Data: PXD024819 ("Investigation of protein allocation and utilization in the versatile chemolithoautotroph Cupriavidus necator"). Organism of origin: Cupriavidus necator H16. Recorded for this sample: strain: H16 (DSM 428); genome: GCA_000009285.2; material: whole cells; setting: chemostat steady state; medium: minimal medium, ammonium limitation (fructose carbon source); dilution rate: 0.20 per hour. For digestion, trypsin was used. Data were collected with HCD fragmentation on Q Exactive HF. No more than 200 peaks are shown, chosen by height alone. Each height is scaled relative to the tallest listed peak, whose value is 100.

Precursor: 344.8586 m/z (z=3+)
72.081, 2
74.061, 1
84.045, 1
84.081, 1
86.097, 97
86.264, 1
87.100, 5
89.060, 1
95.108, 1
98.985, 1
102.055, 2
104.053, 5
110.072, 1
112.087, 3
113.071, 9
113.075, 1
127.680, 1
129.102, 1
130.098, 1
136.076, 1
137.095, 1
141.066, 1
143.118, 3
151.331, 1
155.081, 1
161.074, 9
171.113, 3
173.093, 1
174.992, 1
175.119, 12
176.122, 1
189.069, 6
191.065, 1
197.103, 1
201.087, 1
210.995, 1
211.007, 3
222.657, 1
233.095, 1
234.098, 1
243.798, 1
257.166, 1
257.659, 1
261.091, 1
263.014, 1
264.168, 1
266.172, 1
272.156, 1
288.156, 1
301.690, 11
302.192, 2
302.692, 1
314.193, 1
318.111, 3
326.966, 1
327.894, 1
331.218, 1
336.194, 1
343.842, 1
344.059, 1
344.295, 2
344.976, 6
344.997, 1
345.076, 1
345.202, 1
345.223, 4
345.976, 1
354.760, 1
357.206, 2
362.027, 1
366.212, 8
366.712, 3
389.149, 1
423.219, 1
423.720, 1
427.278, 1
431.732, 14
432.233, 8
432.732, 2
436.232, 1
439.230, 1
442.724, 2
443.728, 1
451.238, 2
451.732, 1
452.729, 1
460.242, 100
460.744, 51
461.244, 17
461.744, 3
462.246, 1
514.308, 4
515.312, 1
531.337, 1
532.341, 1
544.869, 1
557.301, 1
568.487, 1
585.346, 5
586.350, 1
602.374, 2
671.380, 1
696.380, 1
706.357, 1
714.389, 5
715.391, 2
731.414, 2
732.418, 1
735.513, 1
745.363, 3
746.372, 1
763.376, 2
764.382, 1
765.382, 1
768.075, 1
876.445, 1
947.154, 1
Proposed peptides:
#1 IGMEASLRR, secure, 99%
Modifications: none; Bond coverage: 8 of 8; Neutral mass: 1031.554 Da; Order taken from the database: none
What each peak is:
460.242  y8^2
86.097  imm. L/I
460.744  y8^2 13C
461.244  y8^2 13C2
431.732  y7^2
175.119  y1
301.690  y5^2
161.074  internal-GM-CO
432.233  y7^2 13C
366.212  y6^2
189.069  internal-GM
87.100  imm. L/I 13C
104.053  imm. M
585.346  y5-NH3
714.389  y6-NH3
514.308  y4-NH3
112.087  imm. R-NH3
171.113  b2
366.712  y6^2 13C
318.111  internal-GME
143.118  a2
461.744  y8^2 13C3
451.238  y8-H2O^2
302.192  y5^2 13C
432.732  y7^2 13C2
731.414  y6
715.391  y6-NH3 13C
357.206  y6-H2O^2
102.055  imm. E
602.374  y5
531.337  y4
586.350  y5-NH3 13C
261.091  internal-ME
314.193  y2-NH3
427.278  y3-NH3
84.045  imm. E-H2O
451.732  y8-NH3^2
233.095  internal-ME-CO
302.692  y5^2 13C2
423.219  y7-NH3^2
515.312  y4-NH3 13C
266.172  y4^2
257.659  y4-NH3^2
732.418  y6 13C
331.218  y2
222.657  y3^2
257.166  y4-H2O^2
389.149  internal-GMEA
532.341  y4 13C
176.122  y1 13C
288.156  y7^3
201.087  internal-EA
173.093  internal-EA-CO
423.720  y7-NH3^2 13C